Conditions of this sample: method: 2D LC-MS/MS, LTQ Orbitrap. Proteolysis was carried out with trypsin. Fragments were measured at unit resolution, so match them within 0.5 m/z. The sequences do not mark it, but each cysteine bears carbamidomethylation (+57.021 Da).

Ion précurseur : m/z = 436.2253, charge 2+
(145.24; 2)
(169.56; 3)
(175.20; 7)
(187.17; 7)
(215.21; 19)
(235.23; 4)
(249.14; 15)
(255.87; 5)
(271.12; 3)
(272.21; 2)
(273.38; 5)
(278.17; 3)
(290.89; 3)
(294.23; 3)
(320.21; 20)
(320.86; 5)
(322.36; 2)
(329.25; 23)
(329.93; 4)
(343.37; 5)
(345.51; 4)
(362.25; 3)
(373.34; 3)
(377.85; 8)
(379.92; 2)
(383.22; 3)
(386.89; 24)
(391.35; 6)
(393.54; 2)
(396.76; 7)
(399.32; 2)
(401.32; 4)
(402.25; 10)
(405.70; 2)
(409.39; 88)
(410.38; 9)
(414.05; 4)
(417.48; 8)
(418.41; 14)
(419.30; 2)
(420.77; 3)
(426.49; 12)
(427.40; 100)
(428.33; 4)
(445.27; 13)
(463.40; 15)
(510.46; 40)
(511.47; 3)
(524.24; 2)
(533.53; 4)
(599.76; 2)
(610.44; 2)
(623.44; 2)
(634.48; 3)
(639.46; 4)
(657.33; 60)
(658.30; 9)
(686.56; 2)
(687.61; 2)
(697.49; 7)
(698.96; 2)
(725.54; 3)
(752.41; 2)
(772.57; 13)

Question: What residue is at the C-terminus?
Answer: Arginine, i.e. R.

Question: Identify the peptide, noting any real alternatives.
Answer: VDFTPHR
Match confidence: probable

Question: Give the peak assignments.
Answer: 427.40: prec-18(2+), 409.39: y3, 657.33: y5, 510.46: y4, 386.89: y6(2+), 329.25: y5(2+), 215.21: b2, 463.40: b4, 772.57: y6, 445.27: b4-18, 410.38: y3 isotope, 658.30: y5 isotope, 377.85: y6-18(2+), 697.49: b6, 175.20: y1, 187.17: a2, 391.35: y3-18, 639.46: y5-18, 511.47: y4 isotope, 362.25: b3

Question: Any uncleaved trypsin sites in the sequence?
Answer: No missed sites.

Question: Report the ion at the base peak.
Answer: The peak at m/z 427.40 is prec-18(2+): the whole peptide after loss of water.

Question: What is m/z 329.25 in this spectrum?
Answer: Peak at m/z 329.25, assigned y5(2+): the last 5 residues (FTPHR), charge 2+.